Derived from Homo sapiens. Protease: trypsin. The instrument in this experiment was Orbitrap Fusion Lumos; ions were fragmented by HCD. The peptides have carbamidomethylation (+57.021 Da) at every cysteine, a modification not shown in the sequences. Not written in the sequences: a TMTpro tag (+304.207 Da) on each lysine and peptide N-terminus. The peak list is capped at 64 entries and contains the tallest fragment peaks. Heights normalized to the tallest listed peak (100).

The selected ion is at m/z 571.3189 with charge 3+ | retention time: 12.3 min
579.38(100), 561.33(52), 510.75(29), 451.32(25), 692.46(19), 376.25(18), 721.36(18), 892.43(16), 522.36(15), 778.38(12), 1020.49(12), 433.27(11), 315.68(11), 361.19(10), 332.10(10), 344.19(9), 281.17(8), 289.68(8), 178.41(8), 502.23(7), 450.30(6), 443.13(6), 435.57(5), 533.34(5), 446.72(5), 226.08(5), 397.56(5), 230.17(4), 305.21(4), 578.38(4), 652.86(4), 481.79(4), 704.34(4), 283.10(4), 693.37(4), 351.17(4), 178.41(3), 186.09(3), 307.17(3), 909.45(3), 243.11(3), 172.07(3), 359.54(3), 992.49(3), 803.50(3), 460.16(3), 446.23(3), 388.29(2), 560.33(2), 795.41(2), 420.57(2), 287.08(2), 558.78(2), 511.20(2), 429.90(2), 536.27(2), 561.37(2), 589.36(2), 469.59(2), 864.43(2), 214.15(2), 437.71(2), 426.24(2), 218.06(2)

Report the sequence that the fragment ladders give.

The precursor, m/z 571.3189 with charge state 3+, has neutral mass 1710.935 Da.

From a start of water plus a proton (19.018), the y ions read from the C-terminal end:
y1 451.32: +432.30 = K(+304.21)
y2 522.36: +71.04 = A
y3 579.38: +57.02 = G
y4 692.46: +113.08 = L/I
From the last y ion to the whole peptide (MH+): 1019.48 = a gap, not read here

Starting from a proton (1.007), the b series reads from the N-terminus:
b1 376.25: +375.24 = A with the terminal +304.21
b2 433.27: +57.02 = G
b3 561.33: +128.06 = Q
b4 721.36: +160.03 = C(+57.02)
b5 778.38: +57.02 = G
b6 892.43: +114.05 = N
b7 1020.49: +128.06 = Q

The matching peptide is AGQCGNQIGAK; 1710.933 Da is its calculated mass. The mass differences alone cannot distinguish L from I.

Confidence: 99%
Explained peaks: 172.07 = GN internal, 186.09 = GQ internal, 218.06 = CG internal, 243.11 = NQ internal, 305.21 = whole tag, 332.10 = CGN internal, 376.25 = b1, 433.27 = b2, 451.32 = y1, 460.16 = QCGN internal, 522.36 = y2, 533.34 = a3, 561.33 = b3, 561.37 = y3-H2O, 579.38 = y3, 692.46 = y4, 693.37 = a4, 704.34 = b4-NH3, 721.36 = b4, 778.38 = b5, 803.50 = y5-NH3, 864.43 = a6, 892.43 = b6, 992.49 = a7, 1020.49 = b7